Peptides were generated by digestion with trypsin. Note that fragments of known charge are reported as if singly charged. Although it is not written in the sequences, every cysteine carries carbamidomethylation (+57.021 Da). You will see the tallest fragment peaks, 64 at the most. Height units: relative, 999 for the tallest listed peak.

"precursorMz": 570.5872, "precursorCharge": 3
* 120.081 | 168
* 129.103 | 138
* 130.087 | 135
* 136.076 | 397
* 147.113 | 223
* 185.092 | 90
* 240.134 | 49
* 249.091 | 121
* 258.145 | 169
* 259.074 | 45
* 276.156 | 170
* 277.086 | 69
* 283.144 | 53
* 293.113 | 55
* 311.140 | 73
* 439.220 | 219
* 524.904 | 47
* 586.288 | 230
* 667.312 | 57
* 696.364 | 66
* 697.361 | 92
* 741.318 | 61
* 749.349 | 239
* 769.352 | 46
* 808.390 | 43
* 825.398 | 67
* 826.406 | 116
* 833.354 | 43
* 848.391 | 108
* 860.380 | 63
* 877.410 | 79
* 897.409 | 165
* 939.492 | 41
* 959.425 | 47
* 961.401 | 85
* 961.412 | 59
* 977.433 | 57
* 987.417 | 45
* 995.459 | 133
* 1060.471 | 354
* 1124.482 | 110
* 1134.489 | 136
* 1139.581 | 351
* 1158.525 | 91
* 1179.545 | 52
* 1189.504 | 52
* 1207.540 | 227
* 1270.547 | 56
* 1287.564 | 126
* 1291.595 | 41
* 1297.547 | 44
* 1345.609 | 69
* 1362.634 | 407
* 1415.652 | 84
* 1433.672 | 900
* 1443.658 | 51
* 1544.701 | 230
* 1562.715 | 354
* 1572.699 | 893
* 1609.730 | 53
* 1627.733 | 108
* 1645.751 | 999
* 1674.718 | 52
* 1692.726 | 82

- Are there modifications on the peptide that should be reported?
  Yes. What should be reported: oxidation on M1.

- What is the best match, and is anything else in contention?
  1. M[Oxidation]EAAREEQYFYEK (99%)

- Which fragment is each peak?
  imm. F at 120.081; y1-H2O at 129.103; y1-NH3 at 130.087; imm. Y at 136.076; y1 at 147.113; a2 at 249.091; y2-H2O at 258.145; b2-H2O at 259.074; y2 at 276.156; b2 at 277.086; int. YF-CO at 283.144; int. YE at 293.113; int. YF at 311.140; y3 at 439.220; y4 at 586.288; y5 at 749.349; b7-CH4SO at 769.352; b7 at 833.354; y6-NH3 at 860.380; y6 at 877.410; b8-CH4SO at 897.409; b8 at 961.401; b9-CH4SO at 1060.471; b10-CH4SO at 1207.540; y9 at 1291.595; y10-NH3 at 1345.609; y10 at 1362.634; y11-H2O at 1415.652; y11 at 1433.672; y12-H2O at 1544.701; y12 at 1562.715